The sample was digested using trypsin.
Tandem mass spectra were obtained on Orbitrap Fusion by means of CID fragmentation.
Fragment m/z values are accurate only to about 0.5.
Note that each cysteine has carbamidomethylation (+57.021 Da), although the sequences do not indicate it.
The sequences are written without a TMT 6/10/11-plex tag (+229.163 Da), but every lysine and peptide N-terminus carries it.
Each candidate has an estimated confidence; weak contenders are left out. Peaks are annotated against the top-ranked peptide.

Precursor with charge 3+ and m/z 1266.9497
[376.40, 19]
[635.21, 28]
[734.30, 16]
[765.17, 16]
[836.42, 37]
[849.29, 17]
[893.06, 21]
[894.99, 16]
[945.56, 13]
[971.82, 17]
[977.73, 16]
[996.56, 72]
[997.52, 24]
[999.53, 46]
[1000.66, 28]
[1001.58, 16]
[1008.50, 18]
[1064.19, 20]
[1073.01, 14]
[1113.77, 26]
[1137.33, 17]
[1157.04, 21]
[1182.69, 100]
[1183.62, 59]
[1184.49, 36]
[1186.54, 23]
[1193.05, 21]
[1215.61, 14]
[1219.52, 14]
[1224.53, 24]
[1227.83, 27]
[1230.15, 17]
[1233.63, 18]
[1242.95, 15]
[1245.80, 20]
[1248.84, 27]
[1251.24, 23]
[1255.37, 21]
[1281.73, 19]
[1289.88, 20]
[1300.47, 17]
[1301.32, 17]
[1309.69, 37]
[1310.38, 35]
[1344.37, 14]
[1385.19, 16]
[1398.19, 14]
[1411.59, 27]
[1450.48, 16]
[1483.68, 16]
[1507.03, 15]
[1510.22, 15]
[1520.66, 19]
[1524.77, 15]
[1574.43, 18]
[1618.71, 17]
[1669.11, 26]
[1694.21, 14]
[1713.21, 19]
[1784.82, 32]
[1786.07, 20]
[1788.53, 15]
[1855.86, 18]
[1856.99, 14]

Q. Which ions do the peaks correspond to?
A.
mz,ion
376.40,y(1)
996.56,y(7)
1182.69,y(9)
1281.73,y(10)
1524.77,y(13)
836.42,b(6)
999.53,b(7)
1784.82,b(15)
1855.86,b(16)
1224.53,b(22)^2
1618.71,b(30)^2
1669.11,b(31)^2
1411.59,b(12)-NH3
1186.54,y(21)^2 or b(21)-H2O^2
997.52,y(7)+i
1000.66,b(7)+i
1183.62,y(9)+i
1856.99,b(16)+i

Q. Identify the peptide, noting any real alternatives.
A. FTTSVAYNNGSGDQIACGAMDGAVSVFDVATSK
Confidence in the match: 0.99
Runners-up: none

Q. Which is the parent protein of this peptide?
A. WD repeat protein 61 (PAPYR_2648, A0ABQ8UQR9), residues 151 to 183.